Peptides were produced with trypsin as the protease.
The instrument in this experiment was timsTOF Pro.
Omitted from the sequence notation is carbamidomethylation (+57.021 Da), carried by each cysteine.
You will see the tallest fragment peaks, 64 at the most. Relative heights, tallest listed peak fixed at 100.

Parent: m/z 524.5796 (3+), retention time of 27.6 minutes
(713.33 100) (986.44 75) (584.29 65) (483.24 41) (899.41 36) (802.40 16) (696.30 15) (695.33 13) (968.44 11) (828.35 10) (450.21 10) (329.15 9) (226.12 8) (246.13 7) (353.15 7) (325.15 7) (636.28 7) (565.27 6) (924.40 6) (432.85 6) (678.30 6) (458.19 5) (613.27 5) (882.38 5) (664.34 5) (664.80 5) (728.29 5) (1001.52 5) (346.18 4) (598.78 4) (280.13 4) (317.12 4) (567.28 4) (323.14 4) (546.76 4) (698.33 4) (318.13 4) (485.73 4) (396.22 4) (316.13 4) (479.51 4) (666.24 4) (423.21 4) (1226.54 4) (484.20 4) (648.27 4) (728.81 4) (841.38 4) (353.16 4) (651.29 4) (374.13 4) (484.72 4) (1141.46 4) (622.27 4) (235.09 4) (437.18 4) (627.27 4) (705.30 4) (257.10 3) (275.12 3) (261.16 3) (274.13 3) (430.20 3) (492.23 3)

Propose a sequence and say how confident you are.
GSVNDISWETHNGR, 0.99

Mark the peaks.
713.33 -> y6, 986.44 -> y8, 584.29 -> y5, 483.24 -> y4, 899.41 -> y7, 696.30 -> y6-NH3, 695.33 -> y6-H2O, 968.44 -> y8-H2O, 450.21 -> y7^2+, 329.15 -> internal VND, 226.12 -> b3-H2O, 882.38 -> y7-NH3, 664.80 -> y11^2+, 346.18 -> y3, 598.78 -> y10-H2O^2+, 316.13 -> internal WE, 1226.54 -> b11, 841.38 -> b8-H2O, 353.16 -> internal THN, 484.72 -> y8-H2O^2+

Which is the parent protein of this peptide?
Ig-like domain-containing protein (A0A8C9Z2A6, Sander lucioperca), residues 367 to 380; the same sequence is also encoded elsewhere (other genes: 1).

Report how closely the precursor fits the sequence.
Error +2.9 ppm vs. calculated m/z 524.5781.